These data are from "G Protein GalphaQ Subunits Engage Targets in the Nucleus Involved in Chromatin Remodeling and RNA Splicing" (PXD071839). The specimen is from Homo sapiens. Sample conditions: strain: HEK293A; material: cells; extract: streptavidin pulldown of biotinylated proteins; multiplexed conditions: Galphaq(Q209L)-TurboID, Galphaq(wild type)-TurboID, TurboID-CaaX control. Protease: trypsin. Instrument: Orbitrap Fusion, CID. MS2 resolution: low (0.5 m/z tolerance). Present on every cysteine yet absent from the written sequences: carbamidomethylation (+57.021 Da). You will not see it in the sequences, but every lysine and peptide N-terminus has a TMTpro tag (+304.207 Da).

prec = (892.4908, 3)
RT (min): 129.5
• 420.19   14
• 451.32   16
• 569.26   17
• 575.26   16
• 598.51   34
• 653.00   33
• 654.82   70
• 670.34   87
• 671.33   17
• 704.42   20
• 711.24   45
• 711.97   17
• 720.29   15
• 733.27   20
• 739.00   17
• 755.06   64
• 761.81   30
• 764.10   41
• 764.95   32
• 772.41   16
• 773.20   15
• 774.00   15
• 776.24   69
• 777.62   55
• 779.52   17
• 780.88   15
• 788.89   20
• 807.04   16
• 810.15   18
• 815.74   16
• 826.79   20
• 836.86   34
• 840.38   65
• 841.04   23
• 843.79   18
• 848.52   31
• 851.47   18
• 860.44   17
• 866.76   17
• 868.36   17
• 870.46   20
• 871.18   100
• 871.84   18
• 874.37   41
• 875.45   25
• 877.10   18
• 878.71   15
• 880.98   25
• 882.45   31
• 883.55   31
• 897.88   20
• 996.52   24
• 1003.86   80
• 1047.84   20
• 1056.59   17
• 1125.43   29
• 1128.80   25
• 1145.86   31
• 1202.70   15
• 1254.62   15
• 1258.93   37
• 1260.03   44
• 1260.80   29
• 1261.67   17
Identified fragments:
ion	m/z
b1	420.19
y5	569.26
b5++	598.51
b6++	654.82
y6	670.34
y6 M+1	671.33
b8++	776.24
b9++	840.38
y8	882.45
b10++	897.88
y9	996.52
b12++	1003.86
y10	1125.43
y17++	1128.80
b16++	1202.70
y11	1254.62
Leading candidate: DKLTELLEENPDTPEAPR
Estimated confidence: 99%
Modified residues: only the fixed ones
Molecular formula: C104[13C]14H193N25[15N]4O40
Calculated mass: 2674.4311 Da
Precursor error: +7.3 ppm
Explained intensity: 33%
Cleavages seen: 10 of 17
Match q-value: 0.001
Protein's organism: Homo sapiens
Observed mass: 2674.451 Da
Order not shown by the fragments: K2-E5, P11-D12, P14-A16, P17-R18